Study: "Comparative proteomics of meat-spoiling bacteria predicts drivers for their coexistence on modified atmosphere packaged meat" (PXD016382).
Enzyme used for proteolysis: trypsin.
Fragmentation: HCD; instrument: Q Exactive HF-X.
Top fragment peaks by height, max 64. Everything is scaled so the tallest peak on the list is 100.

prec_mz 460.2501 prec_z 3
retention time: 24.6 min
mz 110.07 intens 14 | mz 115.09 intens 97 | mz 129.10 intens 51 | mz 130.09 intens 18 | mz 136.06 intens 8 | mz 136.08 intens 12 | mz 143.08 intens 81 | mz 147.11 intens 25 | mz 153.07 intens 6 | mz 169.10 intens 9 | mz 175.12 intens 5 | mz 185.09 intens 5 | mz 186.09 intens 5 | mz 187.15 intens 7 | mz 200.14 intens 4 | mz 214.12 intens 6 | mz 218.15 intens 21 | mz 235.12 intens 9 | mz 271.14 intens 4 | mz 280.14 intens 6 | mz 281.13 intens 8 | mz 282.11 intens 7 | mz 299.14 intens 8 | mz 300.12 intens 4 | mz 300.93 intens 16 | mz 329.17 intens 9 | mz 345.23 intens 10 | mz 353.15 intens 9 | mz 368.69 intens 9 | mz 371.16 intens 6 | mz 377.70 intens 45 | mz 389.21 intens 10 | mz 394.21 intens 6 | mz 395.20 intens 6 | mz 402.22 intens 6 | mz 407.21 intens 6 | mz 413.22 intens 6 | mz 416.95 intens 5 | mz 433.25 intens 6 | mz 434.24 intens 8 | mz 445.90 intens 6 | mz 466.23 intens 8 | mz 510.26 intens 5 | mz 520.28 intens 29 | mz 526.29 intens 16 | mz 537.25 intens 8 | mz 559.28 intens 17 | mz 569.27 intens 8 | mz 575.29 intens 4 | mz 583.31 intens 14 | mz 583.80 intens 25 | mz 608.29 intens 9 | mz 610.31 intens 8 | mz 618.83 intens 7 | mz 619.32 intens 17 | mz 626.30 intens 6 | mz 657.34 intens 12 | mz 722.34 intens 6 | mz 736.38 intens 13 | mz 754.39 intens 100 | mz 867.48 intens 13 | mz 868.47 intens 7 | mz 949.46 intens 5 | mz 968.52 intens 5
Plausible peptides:
* AAANT[Dehydrated]TLPHSSGAAK | medium, 75%
* AAANTT[Dehydrated]LPHSSGAAK | very low, 15%
Too few site-determining ions to place the modification firmly.
Neutral mass: 1377.728 Da
Ions assigned (top candidate): 110.07 (imm(H)) | 115.09 (a2) | 129.10 (y1-H2O) | 130.09 (y1-NH3) | 143.08 (b2) | 147.11 (y1) | 185.09 (internal-T[Dehydrated]T) | 186.09 (internal-AN) | 200.14 (y2-H2O) | 214.12 (b3) | 218.15 (y2) | 235.12 (internal-PH) | 281.13 (internal-NT[Dehydrated]T-H2O) | 299.14 (internal-NT[Dehydrated]T) | 329.17 (y7++) | 368.69 (y8-H2O++) | 377.70 (y8++) | 389.21 (y12+++) | 433.25 (y5) | 434.24 (y9++) | 520.28 (y6) | 526.29 (y11++) | 537.25 (internal-PHSSGA) | 583.31 (y12++) | 610.31 (y13-NH3++) | 618.83 (y13++) | 657.34 (y7) | 736.38 (y8-H2O) | 754.39 (y8) | 867.48 (y9) | 968.52 (y10)